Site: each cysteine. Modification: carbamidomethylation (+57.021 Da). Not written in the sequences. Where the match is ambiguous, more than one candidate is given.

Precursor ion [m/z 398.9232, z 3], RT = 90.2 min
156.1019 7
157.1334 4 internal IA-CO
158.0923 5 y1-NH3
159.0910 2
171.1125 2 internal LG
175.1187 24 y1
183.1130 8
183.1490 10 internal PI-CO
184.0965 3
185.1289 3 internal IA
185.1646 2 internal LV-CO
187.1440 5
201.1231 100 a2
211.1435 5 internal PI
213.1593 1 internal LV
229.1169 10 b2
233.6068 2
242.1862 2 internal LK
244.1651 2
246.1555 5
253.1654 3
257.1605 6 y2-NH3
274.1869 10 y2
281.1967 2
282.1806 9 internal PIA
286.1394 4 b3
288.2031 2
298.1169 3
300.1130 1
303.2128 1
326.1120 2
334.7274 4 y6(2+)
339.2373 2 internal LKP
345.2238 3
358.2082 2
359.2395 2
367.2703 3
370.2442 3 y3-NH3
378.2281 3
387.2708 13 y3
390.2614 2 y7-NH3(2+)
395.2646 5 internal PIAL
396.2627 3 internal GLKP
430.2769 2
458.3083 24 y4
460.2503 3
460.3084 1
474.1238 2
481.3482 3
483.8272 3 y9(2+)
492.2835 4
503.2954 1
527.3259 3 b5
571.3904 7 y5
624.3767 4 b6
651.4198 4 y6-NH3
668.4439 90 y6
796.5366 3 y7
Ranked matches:
1. DLGLKPIALVR (0.99)
Modifications: none; Calculated monoisotopic mass: 1193.7496 Da; Error: -1.5 ppm; Matched intensity: 83%; Source protein: Oxidoreductase, zinc-binding dehydrogenase family (SPO1852, Q5LSB6); Location: 179-189; Taxon: Ruegeria pomeroyi

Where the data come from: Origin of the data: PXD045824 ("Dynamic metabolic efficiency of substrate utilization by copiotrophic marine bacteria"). Species listed for the study: Alteromonas macleodii and Ruegeria pomeroyi DSS-3. Experimental condition: strain: DSS-3; material: cells; medium: glucose + acetate. The protease here was trypsin. MS instrument: Orbitrap Fusion.